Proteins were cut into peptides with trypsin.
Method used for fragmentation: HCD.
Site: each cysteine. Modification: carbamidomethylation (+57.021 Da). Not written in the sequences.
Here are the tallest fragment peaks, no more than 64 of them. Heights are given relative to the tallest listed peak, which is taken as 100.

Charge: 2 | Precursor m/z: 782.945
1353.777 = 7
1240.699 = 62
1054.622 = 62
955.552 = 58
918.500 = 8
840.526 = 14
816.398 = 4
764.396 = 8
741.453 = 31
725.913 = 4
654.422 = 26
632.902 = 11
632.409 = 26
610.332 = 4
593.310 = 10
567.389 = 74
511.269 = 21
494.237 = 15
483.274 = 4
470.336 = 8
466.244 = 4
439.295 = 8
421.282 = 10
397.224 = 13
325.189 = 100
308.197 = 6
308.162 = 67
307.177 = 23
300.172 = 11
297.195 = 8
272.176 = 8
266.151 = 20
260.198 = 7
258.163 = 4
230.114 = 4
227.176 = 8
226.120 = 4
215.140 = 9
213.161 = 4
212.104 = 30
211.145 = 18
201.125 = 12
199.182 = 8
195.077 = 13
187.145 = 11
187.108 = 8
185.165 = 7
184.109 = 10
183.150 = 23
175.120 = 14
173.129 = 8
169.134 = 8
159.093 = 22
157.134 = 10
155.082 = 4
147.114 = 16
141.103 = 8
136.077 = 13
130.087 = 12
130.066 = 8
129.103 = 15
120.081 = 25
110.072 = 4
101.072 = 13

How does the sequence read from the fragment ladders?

A precursor at m/z 782.945 with charge 2+ means a neutral mass of 1563.875 Da.

Starting from water plus a proton (19.018), the y series reads from the C-terminus:
y1 147.114: +128.096 = K
y2 260.198: +113.084 = L/I
y4 470.336: +210.138 = perhaps L/I + P (order unknown)
y5 567.389: +97.053 = P
y6 654.422: +87.033 = S
y7 741.453: +87.031 = S
y8 840.526: +99.073 = V
y9 955.552: +115.026 = tentatively D
y10 1054.622: +99.070 = V
y11 1240.699: +186.077 = W
y12 1353.777: +113.078 = L/I
From the final y ion to the whole peptide (MH+): 211.11 = perhaps N + P (order unknown)

With a proton (1.007) as the starting point, the b ladder from the N-terminus reads:
b2 212.104: +211.097 = perhaps N + P (order unknown)
b3 325.189: +113.085 = L/I
b4 511.269: +186.080 = W
b5 610.332: +99.063 = V

So far the sequence reads (211.097 Da)LWV(115.026 Da)VSSP(210.138 Da)LK, with masses in place of the unread parts. L stands for leucine or isoleucine, which have the same mass.

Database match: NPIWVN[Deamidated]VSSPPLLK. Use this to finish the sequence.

NP weighs 211.096, for the gap of 211.097.
N[Deamidated] weighs 115.027, for the gap of 115.026.
PL weighs 210.137, for the gap of 210.138.
Total: 1563.866 Da calculated, 1563.875 Da from the precursor.

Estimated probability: 99%
Fragment annotation:
ion	m/z
y1	147.114
y2	260.198
y4	470.336
y5	567.389
y6	654.422
y7	741.453
y8	840.526
y9	955.552
y10	1054.622
y11	1240.699
y12	1353.777
b2	212.104
b3	325.189
b4	511.269
b5	610.332
y1-H2O	129.103
y1-NH3	130.087
b2-NH3	195.077
b3-H2O	307.177
b3-NH3	308.162
b4-NH3	494.237
b5-NH3	593.310
a2	184.109
a3	297.195
a4	483.274
int. PI-CO	183.150
int. VS	187.108
int. LL-CO	199.182
int. PI	211.145
int. LL	227.176
int. IW-CO	272.176
int. IW	300.172
int. PPL	308.197
int. PIW	397.224
int. PPLL	421.282
W immonium	159.093